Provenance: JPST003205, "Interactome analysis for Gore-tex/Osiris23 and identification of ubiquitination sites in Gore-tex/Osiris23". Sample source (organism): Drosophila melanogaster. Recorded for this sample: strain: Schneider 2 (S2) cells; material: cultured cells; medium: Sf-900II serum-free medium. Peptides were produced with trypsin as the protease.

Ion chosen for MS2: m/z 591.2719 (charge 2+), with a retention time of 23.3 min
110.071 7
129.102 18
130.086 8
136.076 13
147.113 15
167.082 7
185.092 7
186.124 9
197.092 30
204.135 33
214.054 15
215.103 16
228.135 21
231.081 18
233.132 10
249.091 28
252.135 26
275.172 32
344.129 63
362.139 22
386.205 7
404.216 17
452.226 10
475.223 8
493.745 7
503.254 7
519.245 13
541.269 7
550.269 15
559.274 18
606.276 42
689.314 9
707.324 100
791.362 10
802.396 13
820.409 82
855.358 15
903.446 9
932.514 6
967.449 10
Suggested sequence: [+42.0106]-ATM[+15.9949]LTSDEAGK (99%)
Modified residues: acetylation on the N-terminus and oxidation on M3
Share of listed intensity explained: 77%
Backbone bonds with an ion: 9 of 10
Taxon: Drosophila melanogaster
Neutral mass: 1180.529 Da
Residues whose order the peaks leave open: A1-T2
Interpreted peaks: 129.102 = y1-18 | 130.086 = y1-17 | 147.113 = y1 | 186.124 = y2-18 | 197.092 = b2-18 | 204.135 = y2 | 215.103 = b2 | 231.081 = int(TM[+15.9949]-18) | 249.091 = int(TM[+15.9949]) | 275.172 = y3 | 344.129 = b3-18 | 362.139 = b3 | 386.205 = y4-18 | 404.216 = y4 | 475.223 = b4 | 519.245 = y5 | 559.274 = p-64^2 | 606.276 = y6 | 689.314 = y7-18 | 707.324 = y7 | 802.396 = y8-18 | 820.409 = y8 | 903.446 = y9-64 | 967.449 = y9